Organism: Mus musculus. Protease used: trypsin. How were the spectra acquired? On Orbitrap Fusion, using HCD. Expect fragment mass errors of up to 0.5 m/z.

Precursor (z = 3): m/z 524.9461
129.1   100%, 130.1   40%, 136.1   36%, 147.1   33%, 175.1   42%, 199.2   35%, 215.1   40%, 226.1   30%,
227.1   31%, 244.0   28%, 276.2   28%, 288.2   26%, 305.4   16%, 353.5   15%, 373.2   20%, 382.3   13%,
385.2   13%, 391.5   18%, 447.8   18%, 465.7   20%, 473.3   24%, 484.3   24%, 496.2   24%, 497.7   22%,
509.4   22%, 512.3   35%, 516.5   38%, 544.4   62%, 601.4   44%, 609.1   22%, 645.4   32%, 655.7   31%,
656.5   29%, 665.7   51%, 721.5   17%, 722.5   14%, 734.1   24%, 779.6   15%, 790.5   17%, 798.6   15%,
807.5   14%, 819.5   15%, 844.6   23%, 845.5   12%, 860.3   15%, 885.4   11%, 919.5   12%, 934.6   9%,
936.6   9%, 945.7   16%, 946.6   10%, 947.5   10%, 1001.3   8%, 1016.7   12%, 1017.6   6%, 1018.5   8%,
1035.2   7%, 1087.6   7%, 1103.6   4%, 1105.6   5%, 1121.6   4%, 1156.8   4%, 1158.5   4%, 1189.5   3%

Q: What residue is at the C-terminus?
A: R, arginine.

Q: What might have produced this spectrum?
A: DQEIAATAKDLEIR
Confidence: confident
Other contenders: none found

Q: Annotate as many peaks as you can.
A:
m/z 175.1: y1
m/z 288.2: y2
m/z 645.4: y5
m/z 844.6: y7
m/z 473.3: y8++
m/z 1016.7: y9
m/z 1087.6: y10
m/z 544.4: y10++
m/z 665.7: y12++
m/z 244.0: b2
m/z 373.2: b3
m/z 512.3: y4-H2O
m/z 226.1: b2-H2O
m/z 227.1: b2-NH3
m/z 845.5: y7 13C
m/z 1017.6: y9 13C

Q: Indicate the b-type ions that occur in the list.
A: b2 and b3.

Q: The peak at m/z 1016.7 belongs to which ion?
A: The peak at m/z 1016.7 is y9: the last 9 residues (ATAKDLEIR), charge 1+.